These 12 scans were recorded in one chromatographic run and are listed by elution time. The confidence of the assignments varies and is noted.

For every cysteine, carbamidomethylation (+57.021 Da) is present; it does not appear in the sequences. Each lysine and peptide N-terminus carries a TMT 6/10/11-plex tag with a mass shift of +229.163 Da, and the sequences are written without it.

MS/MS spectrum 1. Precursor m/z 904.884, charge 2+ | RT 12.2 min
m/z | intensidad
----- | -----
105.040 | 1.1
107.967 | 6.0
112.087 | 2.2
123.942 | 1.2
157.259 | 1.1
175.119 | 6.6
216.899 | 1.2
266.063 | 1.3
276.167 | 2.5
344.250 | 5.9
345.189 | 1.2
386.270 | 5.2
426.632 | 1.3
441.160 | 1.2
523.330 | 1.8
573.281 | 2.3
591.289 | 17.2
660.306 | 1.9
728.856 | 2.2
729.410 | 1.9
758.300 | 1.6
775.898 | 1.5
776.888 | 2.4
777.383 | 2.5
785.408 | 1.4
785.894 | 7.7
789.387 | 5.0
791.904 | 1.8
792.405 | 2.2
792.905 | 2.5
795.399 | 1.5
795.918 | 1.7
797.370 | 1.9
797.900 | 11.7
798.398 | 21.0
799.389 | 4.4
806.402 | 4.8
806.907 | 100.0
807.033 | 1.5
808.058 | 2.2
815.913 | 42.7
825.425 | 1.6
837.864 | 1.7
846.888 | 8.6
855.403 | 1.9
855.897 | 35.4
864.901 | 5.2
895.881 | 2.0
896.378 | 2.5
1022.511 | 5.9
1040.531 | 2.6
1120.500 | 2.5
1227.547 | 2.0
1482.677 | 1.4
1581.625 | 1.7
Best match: RHS(ph)HSHS(ph)PMSTR - possible / RHSHS(ph)HS(ph)PMSTR - unlikely / RHS(ph)HSHSPMS(ph)TR - unlikely
These differ only in where the modification sits.
Protein: Transformer-2 protein homolog beta (Tra2b, P62996)
Residues: 93-104
Marked peaks (first sequence): y1 (175.119), y2 (276.167), y5 (591.289), y6 (758.300), b1 (386.270), b2 (523.330), y3-H2O (345.189), y5-H2O (573.281), y6-H3PO4 (660.306), y7-H3PO4 (797.370), b4-H3PO4 (729.410), b7-H3PO4 (1120.500), prec-H3PO4^2 (855.897), prec-H2O^2 (895.881), prec-NH3^2 (896.378), R-NH3 immonium (112.087)

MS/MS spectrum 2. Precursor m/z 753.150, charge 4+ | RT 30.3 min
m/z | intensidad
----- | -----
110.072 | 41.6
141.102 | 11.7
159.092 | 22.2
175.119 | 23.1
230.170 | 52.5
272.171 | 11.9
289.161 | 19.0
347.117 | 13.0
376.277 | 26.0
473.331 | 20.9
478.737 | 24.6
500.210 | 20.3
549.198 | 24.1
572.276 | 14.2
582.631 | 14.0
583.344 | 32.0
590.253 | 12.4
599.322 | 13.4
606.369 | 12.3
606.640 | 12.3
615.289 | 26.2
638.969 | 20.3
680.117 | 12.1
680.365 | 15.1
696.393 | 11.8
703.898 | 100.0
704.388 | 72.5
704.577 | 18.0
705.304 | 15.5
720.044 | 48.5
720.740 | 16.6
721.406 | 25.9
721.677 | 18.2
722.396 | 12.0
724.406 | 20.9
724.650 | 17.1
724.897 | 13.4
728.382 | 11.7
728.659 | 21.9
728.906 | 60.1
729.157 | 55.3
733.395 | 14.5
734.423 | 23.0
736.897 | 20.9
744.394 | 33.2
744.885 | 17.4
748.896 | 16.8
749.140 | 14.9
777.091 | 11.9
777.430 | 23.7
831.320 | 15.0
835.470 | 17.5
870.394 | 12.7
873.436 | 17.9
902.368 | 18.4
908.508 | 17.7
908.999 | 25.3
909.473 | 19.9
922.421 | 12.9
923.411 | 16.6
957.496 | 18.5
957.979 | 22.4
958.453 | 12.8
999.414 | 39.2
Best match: NLGS(ph)PPKSPTHASPQHTQTEK - possible
Marked peaks: y1 (376.277), y3 (606.369), y4 (734.423), y5 (835.470), y8^2 (599.322), y17^3 (777.091), b4-H3PO4 (583.344), prec-H3PO4^4 (728.659), prec-NH3^4 (748.896), H immonium (110.072), whole tag (230.170), prec-H3PO4^4 iso1 (728.906), prec-H3PO4^4 iso2 (729.157), y17^3 iso1 (777.430)

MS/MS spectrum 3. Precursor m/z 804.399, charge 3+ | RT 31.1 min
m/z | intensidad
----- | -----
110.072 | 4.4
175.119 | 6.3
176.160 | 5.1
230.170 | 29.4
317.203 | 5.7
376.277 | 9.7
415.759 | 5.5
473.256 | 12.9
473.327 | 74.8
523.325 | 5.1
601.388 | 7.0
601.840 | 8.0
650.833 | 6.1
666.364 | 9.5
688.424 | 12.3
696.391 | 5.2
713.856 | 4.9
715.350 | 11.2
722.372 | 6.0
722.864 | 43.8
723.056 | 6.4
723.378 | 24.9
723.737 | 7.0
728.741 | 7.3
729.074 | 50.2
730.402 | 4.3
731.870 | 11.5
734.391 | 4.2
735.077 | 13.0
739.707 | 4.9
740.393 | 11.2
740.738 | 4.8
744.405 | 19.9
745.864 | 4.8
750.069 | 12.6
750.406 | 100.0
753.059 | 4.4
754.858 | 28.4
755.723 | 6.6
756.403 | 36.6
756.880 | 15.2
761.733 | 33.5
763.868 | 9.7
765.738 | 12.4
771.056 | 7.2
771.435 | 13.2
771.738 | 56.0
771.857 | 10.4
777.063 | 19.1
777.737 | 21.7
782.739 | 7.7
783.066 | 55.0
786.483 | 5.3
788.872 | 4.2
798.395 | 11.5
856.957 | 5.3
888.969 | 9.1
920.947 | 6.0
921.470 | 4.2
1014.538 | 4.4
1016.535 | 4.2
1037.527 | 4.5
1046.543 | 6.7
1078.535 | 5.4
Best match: SSS(ph)KGSVEEM(ox)M(ox)SQPK - possible / SS(ph)SKGSVEEM(ox)M(ox)SQPK - possible / SSSKGS(ph)VEEM(ox)M(ox)SQPK - unlikely
These differ only in where the modification sits.
Protein: Testis-expressed protein 2 (Tex2, Q6ZPJ0)
Residues: 747-761
Marked peaks (first sequence): y1 (376.277), y2 (473.327), y3 (601.388), y4 (688.424), b1 (317.203), b8^2 (650.833), b9^2 (715.350), b10^2 (788.872), b3-H3PO4 (473.256), b4-H3PO4^2 (415.759), b8-H3PO4^2 (601.840), b9-H3PO4^2 (666.364), b13-H3PO4^2 (920.947), prec-H3PO4^3 (771.738), prec-CH4SO^3 (783.066), prec-H2O^3 (798.395), whole tag (230.170)

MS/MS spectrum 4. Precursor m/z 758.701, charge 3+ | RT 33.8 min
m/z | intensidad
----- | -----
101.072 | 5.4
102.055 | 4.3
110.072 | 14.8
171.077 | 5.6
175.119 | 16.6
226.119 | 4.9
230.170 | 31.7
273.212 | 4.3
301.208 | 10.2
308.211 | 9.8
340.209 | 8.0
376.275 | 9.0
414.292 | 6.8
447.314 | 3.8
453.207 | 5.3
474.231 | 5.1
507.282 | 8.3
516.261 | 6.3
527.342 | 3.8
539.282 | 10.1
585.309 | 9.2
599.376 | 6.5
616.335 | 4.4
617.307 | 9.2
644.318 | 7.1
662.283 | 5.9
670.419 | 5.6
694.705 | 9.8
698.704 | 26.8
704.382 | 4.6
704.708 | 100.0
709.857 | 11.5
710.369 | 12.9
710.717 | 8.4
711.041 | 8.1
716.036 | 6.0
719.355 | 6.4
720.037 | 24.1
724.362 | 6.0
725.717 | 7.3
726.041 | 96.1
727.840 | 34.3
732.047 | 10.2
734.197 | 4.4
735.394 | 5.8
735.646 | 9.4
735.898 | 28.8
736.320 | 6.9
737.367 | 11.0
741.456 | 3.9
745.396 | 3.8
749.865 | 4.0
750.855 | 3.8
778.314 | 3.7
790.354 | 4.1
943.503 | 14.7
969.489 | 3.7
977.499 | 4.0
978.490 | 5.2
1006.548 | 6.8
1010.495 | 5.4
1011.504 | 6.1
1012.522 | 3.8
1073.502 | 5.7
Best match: ALGQAASDSS(ph)GPEDM(ox)KR - possible / ALGQAASDS(ph)SGPEDM(ox)KR - possible
These differ only in where the modification sits.
Protein: BOS complex subunit NOMO1 (Nomo1, Q6GQT9)
Residues: 1188-1204
Marked peaks (first sequence): y1 (175.119), y3^2 (340.209), y7^2 (539.282), b1 (301.208), b2 (414.292), b4 (599.376), b5 (670.419), b6 (741.456), b8 (943.503), y3-CH4SO^2 (308.211), y7-CH4SO^2 (507.282), y9-H3PO4^2 (617.307), b9-H2O (1012.522), a1 (273.212), prec-H3PO4^3 (726.041), prec-CH4SO^3 (737.367), Q immonium (101.072), E immonium (102.055), whole tag (230.170)

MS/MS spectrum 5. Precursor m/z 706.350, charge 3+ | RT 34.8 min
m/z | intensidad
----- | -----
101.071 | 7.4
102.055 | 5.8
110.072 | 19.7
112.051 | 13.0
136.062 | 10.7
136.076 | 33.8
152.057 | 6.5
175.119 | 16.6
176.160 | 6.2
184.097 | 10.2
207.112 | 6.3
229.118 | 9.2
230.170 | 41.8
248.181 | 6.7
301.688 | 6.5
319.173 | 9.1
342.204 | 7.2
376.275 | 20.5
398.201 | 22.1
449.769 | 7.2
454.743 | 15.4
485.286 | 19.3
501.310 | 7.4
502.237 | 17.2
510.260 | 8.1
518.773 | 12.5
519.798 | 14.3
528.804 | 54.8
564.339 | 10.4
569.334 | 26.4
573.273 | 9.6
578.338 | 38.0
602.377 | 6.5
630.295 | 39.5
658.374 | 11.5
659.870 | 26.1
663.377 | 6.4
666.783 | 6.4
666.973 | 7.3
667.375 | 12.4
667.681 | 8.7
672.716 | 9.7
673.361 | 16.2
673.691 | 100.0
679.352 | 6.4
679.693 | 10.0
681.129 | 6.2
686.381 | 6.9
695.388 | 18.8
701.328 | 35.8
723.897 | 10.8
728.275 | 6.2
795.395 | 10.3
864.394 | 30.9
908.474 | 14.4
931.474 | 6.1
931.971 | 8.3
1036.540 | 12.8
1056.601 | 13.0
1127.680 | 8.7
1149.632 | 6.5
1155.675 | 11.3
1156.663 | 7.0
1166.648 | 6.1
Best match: VRPASSAASVYAGAGGS(ph)GSR - probable / VRPASSAASVYAGAGGSGS(ph)R - unlikely
These differ only in where the modification sits.
Cleavages seen: 9 of 19
Protein: Keratin, type I cytoskeletal 18 (Krt18, P05784)
Residues: 27-46
Marked peaks (first sequence): y1 (175.119), y3 (319.173), y8 (728.275), b7^2 (449.769), b8^2 (485.286), b9 (1056.601), b9^2 (528.804), b10 (1155.675), b10^2 (578.338), b11^2 (659.870), b12^2 (695.388), b13^2 (723.897), y6-H3PO4 (502.237), y7-H3PO4 (573.273), y8-H3PO4 (630.295), y9-H3PO4 (701.328), y10-H3PO4 (864.394), b9-H2O^2 (519.798), b10-H2O^2 (569.334), b12-H2O^2 (686.381), a10 (1127.680), prec-H3PO4^3 (673.691), Y immonium (136.076), whole tag (230.170)

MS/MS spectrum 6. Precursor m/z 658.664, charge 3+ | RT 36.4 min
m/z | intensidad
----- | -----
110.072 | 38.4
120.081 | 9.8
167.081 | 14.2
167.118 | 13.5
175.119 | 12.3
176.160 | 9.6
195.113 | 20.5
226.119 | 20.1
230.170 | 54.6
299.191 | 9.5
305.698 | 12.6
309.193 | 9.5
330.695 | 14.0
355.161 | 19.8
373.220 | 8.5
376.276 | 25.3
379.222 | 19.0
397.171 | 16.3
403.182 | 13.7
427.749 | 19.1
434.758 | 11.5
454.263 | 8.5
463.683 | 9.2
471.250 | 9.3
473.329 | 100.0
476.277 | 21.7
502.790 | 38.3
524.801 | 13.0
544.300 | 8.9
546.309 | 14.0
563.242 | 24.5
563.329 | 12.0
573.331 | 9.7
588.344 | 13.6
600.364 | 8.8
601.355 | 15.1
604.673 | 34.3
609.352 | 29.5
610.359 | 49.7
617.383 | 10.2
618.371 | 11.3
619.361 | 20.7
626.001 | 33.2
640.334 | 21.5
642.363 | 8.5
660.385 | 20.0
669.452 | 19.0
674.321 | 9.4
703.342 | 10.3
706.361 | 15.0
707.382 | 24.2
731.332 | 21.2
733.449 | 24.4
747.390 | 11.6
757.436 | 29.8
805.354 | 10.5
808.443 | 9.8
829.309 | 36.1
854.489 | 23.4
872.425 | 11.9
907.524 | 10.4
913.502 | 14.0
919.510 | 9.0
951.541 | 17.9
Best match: ELM(ox)SPS(ph)PPAEHPK - possible / ELM(ox)S(ph)PSPPAEHPK - possible
These differ only in where the modification sits.
Protein: Proline and serine-rich protein 2 (Proser2, Q8C5R2)
Residues: 182-194
Marked peaks (first sequence): y1 (376.276), y2 (473.329), y3^2 (305.698), y6 (907.524), y6^2 (454.263), y7^2 (502.790), b4 (706.361), b4-CH4SO (642.363), prec-H3PO4^3 (626.001), H immonium (110.072), whole tag (230.170)

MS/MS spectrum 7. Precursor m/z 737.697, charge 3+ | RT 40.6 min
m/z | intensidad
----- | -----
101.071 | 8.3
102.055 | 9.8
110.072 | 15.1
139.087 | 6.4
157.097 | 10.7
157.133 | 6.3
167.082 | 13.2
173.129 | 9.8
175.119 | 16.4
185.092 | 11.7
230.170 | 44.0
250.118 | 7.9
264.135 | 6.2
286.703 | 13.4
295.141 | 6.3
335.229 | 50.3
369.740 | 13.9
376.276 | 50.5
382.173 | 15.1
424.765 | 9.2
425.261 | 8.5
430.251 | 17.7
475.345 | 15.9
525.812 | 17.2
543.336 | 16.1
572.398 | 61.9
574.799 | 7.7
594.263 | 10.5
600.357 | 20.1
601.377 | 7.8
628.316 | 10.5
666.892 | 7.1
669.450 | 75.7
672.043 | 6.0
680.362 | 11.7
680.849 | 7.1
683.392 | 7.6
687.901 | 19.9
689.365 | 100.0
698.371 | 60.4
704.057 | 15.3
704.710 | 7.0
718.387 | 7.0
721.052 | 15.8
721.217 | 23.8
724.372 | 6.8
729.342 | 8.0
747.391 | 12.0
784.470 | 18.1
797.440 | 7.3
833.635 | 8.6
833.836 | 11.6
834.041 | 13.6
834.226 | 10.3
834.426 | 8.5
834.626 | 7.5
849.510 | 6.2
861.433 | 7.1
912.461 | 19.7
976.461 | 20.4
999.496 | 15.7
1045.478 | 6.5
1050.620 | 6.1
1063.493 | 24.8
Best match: AELGM(ox)NDSPSQS(ph)PPVK - probable / AELGM(ox)NDSPS(ph)QSPPVK - unlikely
These differ only in where the modification sits.
Cleavages seen: 11 of 15
Marked peaks (first sequence): y1 (376.276), y2 (475.345), y3 (572.398), y3^2 (286.703), y4 (669.450), y4^2 (335.229), y8^2 (574.799), b2 (430.251), b3 (543.336), b4 (600.357), b5 (747.391), b6 (861.433), b7 (976.461), b8 (1063.493), y5-H3PO4^2 (369.740), y8-H3PO4 (1050.620), y8-H3PO4^2 (525.812), b5-CH4SO (683.392), b6-CH4SO (797.440), b7-CH4SO (912.461), b8-CH4SO (999.496), b8-H2O (1045.478), Q immonium (101.071), E immonium (102.055), whole tag (230.170)

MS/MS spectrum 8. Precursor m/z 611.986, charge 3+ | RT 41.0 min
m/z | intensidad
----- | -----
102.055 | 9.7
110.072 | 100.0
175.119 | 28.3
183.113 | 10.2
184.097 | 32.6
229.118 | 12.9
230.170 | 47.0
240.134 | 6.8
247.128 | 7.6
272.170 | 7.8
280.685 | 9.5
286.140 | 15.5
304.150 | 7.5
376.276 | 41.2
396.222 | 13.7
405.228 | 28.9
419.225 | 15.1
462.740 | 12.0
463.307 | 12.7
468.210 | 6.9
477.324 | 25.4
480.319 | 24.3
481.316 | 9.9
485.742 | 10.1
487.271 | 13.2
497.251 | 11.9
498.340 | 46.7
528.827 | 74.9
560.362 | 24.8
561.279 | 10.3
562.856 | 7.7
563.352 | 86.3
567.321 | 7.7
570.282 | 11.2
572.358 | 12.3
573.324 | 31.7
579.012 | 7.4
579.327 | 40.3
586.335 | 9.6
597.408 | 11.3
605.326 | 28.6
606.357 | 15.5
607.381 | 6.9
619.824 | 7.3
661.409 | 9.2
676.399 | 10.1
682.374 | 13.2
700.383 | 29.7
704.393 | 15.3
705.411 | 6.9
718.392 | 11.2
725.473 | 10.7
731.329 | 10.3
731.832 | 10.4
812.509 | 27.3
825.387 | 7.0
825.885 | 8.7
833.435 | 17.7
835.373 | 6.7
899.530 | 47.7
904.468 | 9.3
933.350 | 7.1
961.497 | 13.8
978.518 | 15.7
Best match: TS(ph)SVGGHSSQVPLLR - possible / TSS(ph)VGGHSSQVPLLR - unlikely / T(ph)SSVGGHSSQVPLLR - unlikely
These differ only in where the modification sits.
Protein: Lipolysis-stimulated lipoprotein receptor (Lsr, Q99KG5)
Residues: 306-320
Marked peaks (first sequence): y1 (175.119), y4 (498.340), y5 (597.408), y6 (725.473), y8 (899.530), b7^2 (468.210), y4-NH3 (481.316), b3-H3PO4 (487.271), b4-H3PO4 (586.335), b6-H3PO4 (700.383), b7-H3PO4^2 (419.225), b8-H3PO4^2 (462.740), b10-H3PO4^2 (570.282), b11-H3PO4^2 (619.824), prec-H3PO4^3 (579.327), H immonium (110.072), whole tag (230.170)

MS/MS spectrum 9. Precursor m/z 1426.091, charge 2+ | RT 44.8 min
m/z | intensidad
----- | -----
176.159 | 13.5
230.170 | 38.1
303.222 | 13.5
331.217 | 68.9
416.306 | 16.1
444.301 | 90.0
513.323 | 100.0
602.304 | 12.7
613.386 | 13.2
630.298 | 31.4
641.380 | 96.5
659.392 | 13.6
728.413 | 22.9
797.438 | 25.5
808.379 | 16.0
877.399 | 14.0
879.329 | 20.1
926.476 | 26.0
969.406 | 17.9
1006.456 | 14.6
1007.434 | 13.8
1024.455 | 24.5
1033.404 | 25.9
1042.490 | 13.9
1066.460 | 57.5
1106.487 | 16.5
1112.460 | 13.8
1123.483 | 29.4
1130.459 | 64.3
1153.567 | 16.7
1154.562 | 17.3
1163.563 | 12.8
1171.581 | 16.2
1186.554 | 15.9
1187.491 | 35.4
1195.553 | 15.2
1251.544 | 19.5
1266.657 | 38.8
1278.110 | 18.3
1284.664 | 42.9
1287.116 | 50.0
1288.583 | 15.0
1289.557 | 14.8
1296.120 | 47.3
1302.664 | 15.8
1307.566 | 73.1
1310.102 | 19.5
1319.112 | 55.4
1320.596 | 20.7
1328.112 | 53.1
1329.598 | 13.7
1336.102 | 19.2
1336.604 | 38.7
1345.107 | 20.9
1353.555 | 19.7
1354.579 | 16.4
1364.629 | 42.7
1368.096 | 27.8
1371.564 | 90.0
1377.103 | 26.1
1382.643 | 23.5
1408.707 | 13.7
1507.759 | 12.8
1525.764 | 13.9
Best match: TLS(ph)QSS(ph)ESGTLPSGPPGHTM(ox)EVSC - unlikely / TLS(ph)QSSES(ph)GTLPSGPPGHTM(ox)EVSC - unlikely / TLS(ph)QSSESGT(ph)LPSGPPGHTM(ox)EVSC - unlikely / TLSQS(ph)S(ph)ESGTLPSGPPGHTM(ox)EVSC - unlikely
These differ only in where the modification sits.
Marked peaks (first sequence): y7 (879.329), y9 (1033.404), y10 (1130.459), y13 (1371.564), b1 (331.217), b2 (444.301), y9-CH4SO (969.406), y10-CH4SO (1066.460), y11-CH4SO (1123.483), y13-CH4SO (1307.566), y13-H2O (1353.555), b3-H3PO4 (513.323), b4-H3PO4 (641.380), b5-H3PO4 (728.413), b5-H2O (808.379), b7-H3PO4 (1024.455), b11-H3PO4 (1382.643), a1 (303.222), a2 (416.306), prec-H3PO4^2 (1377.103), whole tag (230.170)

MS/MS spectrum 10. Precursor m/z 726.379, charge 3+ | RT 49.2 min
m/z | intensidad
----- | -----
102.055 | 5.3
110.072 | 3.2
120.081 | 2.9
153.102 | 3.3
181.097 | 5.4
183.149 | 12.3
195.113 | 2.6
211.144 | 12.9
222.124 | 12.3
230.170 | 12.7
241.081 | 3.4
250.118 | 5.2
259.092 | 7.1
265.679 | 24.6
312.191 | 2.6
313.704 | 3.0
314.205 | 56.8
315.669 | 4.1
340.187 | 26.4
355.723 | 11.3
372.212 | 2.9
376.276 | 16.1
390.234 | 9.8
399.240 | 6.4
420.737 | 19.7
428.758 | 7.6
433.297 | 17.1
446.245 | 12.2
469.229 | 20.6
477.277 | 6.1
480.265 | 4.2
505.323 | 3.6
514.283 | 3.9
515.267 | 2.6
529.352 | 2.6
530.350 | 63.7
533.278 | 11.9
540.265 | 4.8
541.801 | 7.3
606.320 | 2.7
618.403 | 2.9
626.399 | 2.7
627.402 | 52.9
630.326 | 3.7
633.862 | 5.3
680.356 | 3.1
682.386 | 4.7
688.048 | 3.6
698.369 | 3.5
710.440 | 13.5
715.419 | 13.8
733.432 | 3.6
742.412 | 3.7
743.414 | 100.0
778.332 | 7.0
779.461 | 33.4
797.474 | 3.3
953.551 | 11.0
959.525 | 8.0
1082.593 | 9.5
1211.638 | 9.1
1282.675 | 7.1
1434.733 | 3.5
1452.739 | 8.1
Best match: TDSPLPLEEAST(ph)PPGK - confident
Cleavages seen: 12 of 15
Protein: Transmembrane protein 115 (Tmem115, Q9WUH1)
Residues: 318-333
Marked peaks: y1 (376.276), y2 (433.297), y3 (530.350), y3^2 (265.679), y4 (627.402), y4^2 (314.205), b2 (446.245), b3 (533.278), b4 (630.326), b5 (743.414), b7 (953.551), b8 (1082.593), b9 (1211.638), b10 (1282.675), y5-H3PO4 (710.440), y5-H3PO4^2 (355.723), y6-H3PO4 (797.474), y6-H3PO4^2 (399.240), b3-H2O (515.267), b12-H3PO4 (1452.739), a5 (715.419), int PL-CO (183.149), int PP (195.113), int PL (211.144), int EE-H2O (241.081), int EE (259.092), int PLE (340.187), int PLEE (469.229), int PLEEA (540.265), E immonium (102.055), whole tag (230.170)

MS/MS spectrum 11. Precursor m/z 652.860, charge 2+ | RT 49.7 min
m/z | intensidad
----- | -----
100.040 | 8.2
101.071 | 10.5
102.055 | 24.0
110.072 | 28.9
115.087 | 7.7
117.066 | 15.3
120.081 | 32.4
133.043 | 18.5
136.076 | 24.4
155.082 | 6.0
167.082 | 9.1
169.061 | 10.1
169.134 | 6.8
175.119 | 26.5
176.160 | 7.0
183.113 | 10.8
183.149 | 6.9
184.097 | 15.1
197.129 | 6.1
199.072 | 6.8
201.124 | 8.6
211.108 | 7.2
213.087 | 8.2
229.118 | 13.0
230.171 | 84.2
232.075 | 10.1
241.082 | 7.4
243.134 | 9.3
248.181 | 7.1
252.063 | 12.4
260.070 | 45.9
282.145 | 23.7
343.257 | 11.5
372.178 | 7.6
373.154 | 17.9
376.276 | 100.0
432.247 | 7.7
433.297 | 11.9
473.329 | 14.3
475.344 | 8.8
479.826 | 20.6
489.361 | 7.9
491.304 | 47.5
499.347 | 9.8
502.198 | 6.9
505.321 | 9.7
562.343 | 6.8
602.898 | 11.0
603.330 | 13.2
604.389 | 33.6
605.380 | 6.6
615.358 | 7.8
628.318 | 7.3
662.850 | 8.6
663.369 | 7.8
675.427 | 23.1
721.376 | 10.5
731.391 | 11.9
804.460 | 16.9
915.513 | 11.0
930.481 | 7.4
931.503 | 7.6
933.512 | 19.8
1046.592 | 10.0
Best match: no peptide assigned

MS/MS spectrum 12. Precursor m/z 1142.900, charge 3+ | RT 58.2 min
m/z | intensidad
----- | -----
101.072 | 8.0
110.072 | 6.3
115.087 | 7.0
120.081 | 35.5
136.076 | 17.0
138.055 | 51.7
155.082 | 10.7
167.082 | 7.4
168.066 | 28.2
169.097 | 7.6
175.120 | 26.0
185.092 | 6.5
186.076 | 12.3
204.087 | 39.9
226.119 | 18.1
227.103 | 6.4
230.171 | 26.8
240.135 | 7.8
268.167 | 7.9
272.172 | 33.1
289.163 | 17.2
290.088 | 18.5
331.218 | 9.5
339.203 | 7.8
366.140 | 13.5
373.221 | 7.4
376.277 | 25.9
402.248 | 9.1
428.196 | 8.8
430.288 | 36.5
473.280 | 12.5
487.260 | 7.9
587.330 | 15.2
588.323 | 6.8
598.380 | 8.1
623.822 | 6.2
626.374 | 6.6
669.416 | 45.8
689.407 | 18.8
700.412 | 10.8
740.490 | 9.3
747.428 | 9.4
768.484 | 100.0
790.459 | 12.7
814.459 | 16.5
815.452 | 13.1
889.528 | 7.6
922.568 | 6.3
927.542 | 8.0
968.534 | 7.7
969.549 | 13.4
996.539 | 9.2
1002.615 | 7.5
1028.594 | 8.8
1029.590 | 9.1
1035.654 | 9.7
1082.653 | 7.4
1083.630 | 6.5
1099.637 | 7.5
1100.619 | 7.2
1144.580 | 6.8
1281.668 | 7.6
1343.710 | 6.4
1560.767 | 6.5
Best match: TVPAAVPGICFLS(ph)GGMSEEDATLNLNAINR - possible / TVPAAVPGICFLSGGMS(ph)EEDATLNLNAINR - possible
These differ only in where the modification sits.
Protein: Fructose-bisphosphate aldolase B (Aldob, Q91Y97)
Residues: 260-289
Marked peaks (first sequence): y1 (175.120), y2 (289.163), y3 (402.248), y4 (473.280), y5 (587.330), y6 (700.412), y7 (814.459), y8 (927.542), y9 (1028.594), y10 (1099.637), y12 (1343.710), b1 (331.218), b2 (430.288), b4 (598.380), b5 (669.416), b6 (768.484), b8 (922.568), b9 (1035.654), a6 (740.490), int PG (155.082), int PA (169.097), int PAA (240.135), int VPA (268.167), int VPAA (339.203), int PGIC (428.196), F immonium (120.081), whole tag (230.171), y9 iso1 (1029.590)

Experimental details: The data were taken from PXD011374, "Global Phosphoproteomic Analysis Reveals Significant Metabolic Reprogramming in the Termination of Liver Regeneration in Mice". The sample is from Mus musculus. The digestion used trypsin. Instrument used: Q Exactive Plus. Fragmentation used: HCD.